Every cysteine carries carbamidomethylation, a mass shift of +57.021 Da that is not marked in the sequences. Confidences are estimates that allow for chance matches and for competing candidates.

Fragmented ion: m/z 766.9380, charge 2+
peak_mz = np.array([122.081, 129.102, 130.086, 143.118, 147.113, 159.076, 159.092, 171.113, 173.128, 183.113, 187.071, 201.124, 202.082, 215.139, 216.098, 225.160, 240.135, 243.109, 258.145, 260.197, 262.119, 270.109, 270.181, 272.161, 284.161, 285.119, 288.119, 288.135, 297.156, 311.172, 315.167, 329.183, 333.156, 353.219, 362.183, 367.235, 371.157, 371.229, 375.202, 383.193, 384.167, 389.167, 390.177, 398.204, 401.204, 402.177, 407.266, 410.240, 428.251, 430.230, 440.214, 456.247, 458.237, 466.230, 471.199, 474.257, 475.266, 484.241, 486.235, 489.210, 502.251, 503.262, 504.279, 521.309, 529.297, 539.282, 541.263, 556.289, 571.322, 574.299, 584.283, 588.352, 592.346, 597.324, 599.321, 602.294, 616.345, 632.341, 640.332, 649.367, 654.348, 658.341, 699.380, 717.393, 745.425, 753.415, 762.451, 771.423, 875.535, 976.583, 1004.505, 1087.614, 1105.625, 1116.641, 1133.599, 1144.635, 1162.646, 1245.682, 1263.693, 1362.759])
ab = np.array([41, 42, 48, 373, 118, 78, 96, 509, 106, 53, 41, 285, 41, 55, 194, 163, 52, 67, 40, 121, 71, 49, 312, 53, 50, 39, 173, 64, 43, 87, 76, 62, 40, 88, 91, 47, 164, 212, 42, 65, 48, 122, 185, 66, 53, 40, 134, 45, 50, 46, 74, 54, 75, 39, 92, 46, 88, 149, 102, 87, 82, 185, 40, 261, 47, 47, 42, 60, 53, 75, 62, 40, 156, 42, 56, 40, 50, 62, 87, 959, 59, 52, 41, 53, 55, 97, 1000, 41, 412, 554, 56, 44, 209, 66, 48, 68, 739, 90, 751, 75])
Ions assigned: {"129.102": "y1-H2O", "130.086": "y1-NH3", "143.118": "a2", "147.113": "y1", "159.076": "TG internal", "171.113": "b2", "173.128": "VT-CO internal", "183.113": "VT-H2O internal", "187.071": "GE internal", "201.124": "VT internal", "215.139": "TI internal", "240.135": "VTG-H2O internal", "243.109": "GAN internal", "258.145": "VTG internal", "260.197": "y2", "262.119": "NF internal", "270.109": "TGE-H2O internal", "270.181": "b3", "288.119": "TGE internal", "333.156": "ANF internal", "353.219": "b4-H2O", "371.229": "b4", "375.202": "NFI internal", "389.167": "TGET internal", "390.177": "GANF internal", "401.204": "GETI internal", "407.266": "y3", "410.240": "b5-H2O", "428.251": "b5", "504.279": "y4-NH3", "521.309": "y4", "539.282": "b6-H2O", "592.346": "y5", "640.332": "b7-H2O", "649.367": "y6", "658.341": "b7", "745.425": "y7-NH3", "753.415": "b8-H2O", "762.451": "y7", "771.423": "b8", "875.535": "y8", "976.583": "y9", "1087.614": "y10-H2O", "1105.625": "y10", "1144.635": "y11-H2O", "1162.646": "y11", "1245.682": "y12-H2O", "1263.693": "y12", "1362.759": "y13"}
ID: GLVTGETIIGANFIK [99%]
PTMs: none; Calculated monoisotopic mass: 1531.8610 Da; Mass error: +0.3 ppm; Intensity explained: 72%; Bond coverage: 13 of 14; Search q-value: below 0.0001; Residues the ladder does not order: G1-L2

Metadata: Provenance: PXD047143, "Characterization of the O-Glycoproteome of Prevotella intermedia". The biological source of the sample is Prevotella intermedia ATCC 25611 = DSM 20706. Sample conditions: strain: ATCC 25611. Enzyme: trypsin. The peptides were measured on Orbitrap Fusion Lumos.